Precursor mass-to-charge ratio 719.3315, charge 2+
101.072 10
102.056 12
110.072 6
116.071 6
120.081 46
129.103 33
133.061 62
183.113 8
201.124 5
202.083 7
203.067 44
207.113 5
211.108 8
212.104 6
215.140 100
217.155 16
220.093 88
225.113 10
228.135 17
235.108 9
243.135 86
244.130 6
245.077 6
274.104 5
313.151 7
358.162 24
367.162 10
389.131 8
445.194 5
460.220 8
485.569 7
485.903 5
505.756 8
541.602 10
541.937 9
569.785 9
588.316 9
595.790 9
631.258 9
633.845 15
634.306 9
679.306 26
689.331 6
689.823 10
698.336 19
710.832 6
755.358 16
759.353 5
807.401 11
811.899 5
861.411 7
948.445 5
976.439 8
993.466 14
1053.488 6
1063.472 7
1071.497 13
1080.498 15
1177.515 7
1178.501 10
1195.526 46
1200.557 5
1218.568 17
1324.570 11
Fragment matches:
133.061 → y1
220.093 → y2
367.162 → y3
679.306 → y6
807.401 → y7
993.466 → y9
1080.498 → y10
1195.526 → y11
1324.570 → y12
243.135 → b2
358.162 → b3
445.194 → b4
631.258 → b6
759.353 → b7
1071.497 → b10
1218.568 → b11
202.083 → y2-H2O
203.067 → y2-NH3
976.439 → y9-NH3
1063.472 → y10-NH3
1177.515 → y11-H2O
1178.501 → y11-NH3
1053.488 → b10-H2O
1200.557 → b11-H2O
215.140 → a2
207.113 → internal-FS-CO
212.104 → internal-PN
235.108 → internal-FS
245.077 → internal-ED
274.104 → internal-SGE
313.151 → internal-PNT
389.131 → internal-EDSG
460.220 → internal-PNTF
102.056 → immonium E
120.081 → immonium F
Candidate: IEDSGEKPNTFSN (0.99)
Error: +4.5 ppm
Intensity explained: 72%
Bond coverage: 9 of 12
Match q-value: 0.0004
From protein: Secretogranin-1 (Chgb, P16014)
Protein positions: 187-199
Taxon: Mus musculus
Precursor neutral mass: 1436.648 Da

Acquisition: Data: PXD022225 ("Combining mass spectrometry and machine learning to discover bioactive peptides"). The sample was sourced from Mus musculus. Sample conditions: material: brain; strain: C57BL/KS; genotype: Lepr db/+; health: lean control; time: age 15 weeks. No enzymatic digestion preceded the measurement of these peptides. For these spectra the fragmentation method was HCD.